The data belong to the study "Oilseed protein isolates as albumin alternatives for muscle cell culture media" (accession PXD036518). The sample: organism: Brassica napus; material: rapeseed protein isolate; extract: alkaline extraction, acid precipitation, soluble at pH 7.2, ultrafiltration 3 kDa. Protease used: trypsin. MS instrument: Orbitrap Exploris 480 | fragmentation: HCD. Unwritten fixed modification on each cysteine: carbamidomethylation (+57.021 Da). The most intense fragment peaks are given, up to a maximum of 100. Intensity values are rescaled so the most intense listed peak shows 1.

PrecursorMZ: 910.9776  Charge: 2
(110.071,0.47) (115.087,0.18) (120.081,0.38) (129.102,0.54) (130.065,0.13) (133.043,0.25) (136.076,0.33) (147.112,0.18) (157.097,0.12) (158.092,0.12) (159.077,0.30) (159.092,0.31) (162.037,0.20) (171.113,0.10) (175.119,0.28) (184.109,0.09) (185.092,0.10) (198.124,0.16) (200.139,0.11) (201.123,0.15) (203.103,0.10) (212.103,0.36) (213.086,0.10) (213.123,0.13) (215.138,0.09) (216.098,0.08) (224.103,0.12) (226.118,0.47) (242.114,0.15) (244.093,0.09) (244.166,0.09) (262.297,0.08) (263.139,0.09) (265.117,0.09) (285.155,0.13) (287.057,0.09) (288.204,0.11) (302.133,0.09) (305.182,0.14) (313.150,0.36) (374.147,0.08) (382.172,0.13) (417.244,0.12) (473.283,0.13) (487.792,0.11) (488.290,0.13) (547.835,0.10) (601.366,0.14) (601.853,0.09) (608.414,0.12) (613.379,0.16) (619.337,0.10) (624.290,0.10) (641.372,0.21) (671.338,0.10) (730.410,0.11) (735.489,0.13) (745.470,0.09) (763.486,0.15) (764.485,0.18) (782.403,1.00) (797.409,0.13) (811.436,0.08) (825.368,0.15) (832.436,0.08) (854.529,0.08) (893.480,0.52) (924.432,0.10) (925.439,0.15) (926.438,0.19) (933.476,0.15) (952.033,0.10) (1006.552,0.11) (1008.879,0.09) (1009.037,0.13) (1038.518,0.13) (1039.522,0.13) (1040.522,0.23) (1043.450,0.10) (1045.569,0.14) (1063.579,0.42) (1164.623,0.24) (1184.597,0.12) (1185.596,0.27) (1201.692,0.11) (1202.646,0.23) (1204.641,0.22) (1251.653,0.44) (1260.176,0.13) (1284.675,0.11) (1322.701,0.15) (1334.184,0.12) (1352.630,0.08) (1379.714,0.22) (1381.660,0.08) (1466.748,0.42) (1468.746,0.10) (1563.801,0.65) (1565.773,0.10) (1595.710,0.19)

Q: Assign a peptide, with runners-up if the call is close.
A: SAVPSGASTGIYEALELR
Confidence: 99%
Alternatives: -

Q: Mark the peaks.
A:
136.076,imm. Y
158.092,y1-NH3
159.077,b2
175.119,y1
216.098,int SGA
224.103,int PSG-H2O
242.114,int PSG
288.204,y2
313.150,int PSGA
417.244,y3
601.366,y5
730.410,y6
782.403,y15²⁺
893.480,y7
1006.552,y8
1045.569,y9-H2O
1063.579,y9
1164.623,y10
1251.653,y11
1322.701,y12
1379.714,y13
1466.748,y14
1563.801,y15

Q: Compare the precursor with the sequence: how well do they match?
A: The calculated value is m/z 910.9731, and the resulting error is +5.0 ppm.

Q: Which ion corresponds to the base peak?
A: You are looking at y15²⁺ at m/z 782.403, which corresponds to the last 15 residues (PSGASTGIYEALELR), charge 2+.

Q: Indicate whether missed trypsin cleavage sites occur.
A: Count: 0.

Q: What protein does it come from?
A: phosphopyruvate hydratase (LOC107887050, A0A1U8HRT1, Gossypium hirsutum), residues 91 to 108 (other genes whose proteins hold it: 5).